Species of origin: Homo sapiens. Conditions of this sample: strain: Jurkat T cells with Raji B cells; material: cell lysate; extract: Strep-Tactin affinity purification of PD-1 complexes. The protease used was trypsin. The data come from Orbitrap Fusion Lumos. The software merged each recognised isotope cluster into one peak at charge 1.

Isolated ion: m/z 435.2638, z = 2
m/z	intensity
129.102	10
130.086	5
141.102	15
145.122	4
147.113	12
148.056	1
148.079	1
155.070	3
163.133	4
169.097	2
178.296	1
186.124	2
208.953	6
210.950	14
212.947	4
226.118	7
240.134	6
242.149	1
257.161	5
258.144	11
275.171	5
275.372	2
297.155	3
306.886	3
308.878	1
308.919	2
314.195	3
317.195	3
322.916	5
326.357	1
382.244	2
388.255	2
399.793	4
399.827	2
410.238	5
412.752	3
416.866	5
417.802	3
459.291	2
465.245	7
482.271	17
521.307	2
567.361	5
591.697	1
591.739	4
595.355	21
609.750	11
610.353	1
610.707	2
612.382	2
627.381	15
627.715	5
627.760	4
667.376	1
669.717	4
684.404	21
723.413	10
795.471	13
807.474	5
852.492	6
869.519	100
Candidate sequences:
#1 (cam)-KGPAAIQK, low, 60%
#2 K(cam)GPAAIQK, very low, 30%
Positional isomers that this scan does not fully resolve.
Source protein: Keratin, type I cytoskeletal 9 (KRT9, P35527)
Location: 192-199
Protein's organism: Homo sapiens
Neutral mass: 868.513 Da
Labelled peaks under the best match: 147.113 -> y1 | 275.171 -> y2 | 388.255 -> y3 | 459.291 -> y4 | 627.381 -> y6 | 314.195 -> y6²⁺ | 684.404 -> y7 | 186.124 -> b1 | 482.271 -> b5 | 595.355 -> b6 | 723.413 -> b7 | 129.102 -> y1-H2O | 130.086 -> y1-NH3 | 257.161 -> y2-H2O | 258.144 -> y2-NH3 | 610.353 -> y6-NH3 | 667.376 -> y7-NH3 | 226.118 -> b2-NH3 | 465.245 -> b5-NH3 | 567.361 -> a6 | 869.519 -> precursor | 240.134 -> int. PAA | 297.155 -> int. GPAA